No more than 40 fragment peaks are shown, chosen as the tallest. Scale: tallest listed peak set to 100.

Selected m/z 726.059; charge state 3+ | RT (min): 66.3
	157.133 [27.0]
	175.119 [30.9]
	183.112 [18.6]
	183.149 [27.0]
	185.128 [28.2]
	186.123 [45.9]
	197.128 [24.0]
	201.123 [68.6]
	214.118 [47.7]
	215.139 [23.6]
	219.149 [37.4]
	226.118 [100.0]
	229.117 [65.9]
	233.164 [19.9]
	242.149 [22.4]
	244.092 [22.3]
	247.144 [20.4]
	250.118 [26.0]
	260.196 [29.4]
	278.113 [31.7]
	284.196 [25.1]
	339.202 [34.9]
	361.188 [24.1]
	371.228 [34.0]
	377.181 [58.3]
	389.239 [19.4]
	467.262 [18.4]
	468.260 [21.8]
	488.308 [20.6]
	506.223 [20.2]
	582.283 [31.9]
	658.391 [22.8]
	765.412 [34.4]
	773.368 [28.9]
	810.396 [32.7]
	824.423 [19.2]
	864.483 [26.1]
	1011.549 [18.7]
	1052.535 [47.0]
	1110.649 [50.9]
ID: KNPQLQDLDIFVNYVEIK (0.99)
Modified residues: none; Molecular formula: C100H158N24O30; Monoisotopic mass: 2175.1576 Da; Bond coverage: 9 of 17; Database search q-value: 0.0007; Order taken from the database: K1-Q4, L5-D7, L8-D9, N13-Y14, I17-K18
Explained peaks:
	157.133 [27.0] n/a
	175.119 [30.9] n/a
	183.112 [18.6] n/a
	183.149 [27.0] n/a
	185.128 [28.2] n/a
	186.123 [45.9] n/a
	197.128 [24.0] n/a
	201.123 [68.6] n/a
	214.118 [47.7] n/a
	215.139 [23.6] n/a
	219.149 [37.4] n/a
	226.118 [100.0] b2-NH3
	229.117 [65.9] n/a
	233.164 [19.9] n/a
	242.149 [22.4] n/a
	244.092 [22.3] n/a
	247.144 [20.4] n/a
	250.118 [26.0] n/a
	260.196 [29.4] y2
	278.113 [31.7] n/a
	284.196 [25.1] n/a
	339.202 [34.9] internal-PQL
	361.188 [24.1] internal-FVN
	371.228 [34.0] y3-H2O
	377.181 [58.3] internal-VNY
	389.239 [19.4] y3
	467.262 [18.4] internal-PQLQ
	468.260 [21.8] b4
	488.308 [20.6] y4
	506.223 [20.2] internal-NYVE
	582.283 [31.9] internal-PQLQD
	658.391 [22.8] n/a
	765.412 [34.4] y6
	773.368 [28.9] n/a
	810.396 [32.7] n/a
	824.423 [19.2] b7
	864.483 [26.1] y7
	1011.549 [18.7] y8
	1052.535 [47.0] b9
	1110.649 [50.9] n/a

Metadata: Peptides were generated by digestion with trypsin. Fragmented using HCD.